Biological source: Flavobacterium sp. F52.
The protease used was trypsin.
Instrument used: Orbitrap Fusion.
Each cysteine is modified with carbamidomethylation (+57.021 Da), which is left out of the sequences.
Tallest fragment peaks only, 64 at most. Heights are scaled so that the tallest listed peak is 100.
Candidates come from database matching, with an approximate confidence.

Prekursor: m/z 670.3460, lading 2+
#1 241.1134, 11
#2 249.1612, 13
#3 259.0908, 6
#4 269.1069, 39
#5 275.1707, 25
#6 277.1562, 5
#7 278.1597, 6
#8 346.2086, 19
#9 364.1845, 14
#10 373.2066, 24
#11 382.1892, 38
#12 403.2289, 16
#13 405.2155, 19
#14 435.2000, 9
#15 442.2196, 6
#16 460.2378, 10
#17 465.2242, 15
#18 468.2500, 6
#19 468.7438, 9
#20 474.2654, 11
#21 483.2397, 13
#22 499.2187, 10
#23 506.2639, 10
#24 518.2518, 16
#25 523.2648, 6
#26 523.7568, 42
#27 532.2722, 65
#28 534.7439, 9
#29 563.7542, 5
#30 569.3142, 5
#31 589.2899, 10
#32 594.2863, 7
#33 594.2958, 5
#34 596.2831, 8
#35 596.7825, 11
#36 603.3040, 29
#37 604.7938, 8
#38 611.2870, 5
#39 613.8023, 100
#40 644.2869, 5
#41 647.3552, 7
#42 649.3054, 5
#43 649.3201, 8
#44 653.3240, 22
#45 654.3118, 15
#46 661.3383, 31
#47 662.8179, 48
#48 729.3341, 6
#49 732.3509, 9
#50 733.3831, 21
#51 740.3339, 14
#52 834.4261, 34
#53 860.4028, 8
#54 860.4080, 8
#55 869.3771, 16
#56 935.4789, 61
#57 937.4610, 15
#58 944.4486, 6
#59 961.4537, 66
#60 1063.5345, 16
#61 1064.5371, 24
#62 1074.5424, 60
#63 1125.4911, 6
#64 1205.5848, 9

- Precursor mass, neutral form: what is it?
  Neutral mass: 1338.677 Da; formula: (m/z − 1.00728) × 2.

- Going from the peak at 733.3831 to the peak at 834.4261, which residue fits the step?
  They sit 101.0430 apart, and that matches threonine (T) (residue mass 101.0477).

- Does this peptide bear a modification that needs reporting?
  The answer is no.

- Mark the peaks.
  y3+ +VER (403.23), y4+ +D (518.25), y6+ +SK (733.38), y7+ +T (834.43), y8+ +T (935.48), y9+ +Q (1063.53), y9++ (532.27), y10++ +Y (613.80), b2+ +IY (277.16), b3+ +Q (405.22), b4+ +T (506.26), b8+ (937.46), y9-H2O++ (523.26), y9-NH3++ (523.76), y10-H2O++ (604.79), b5-H2O+ (589.29), a2+ (249.16), parent-H2O++ (661.34)

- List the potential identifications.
  IYQTTSKDVER
Confidence: confident

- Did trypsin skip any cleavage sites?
  1 missed, following K7.

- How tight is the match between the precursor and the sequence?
  That is an error of -0.4 ppm, since the calculated m/z is 670.3462.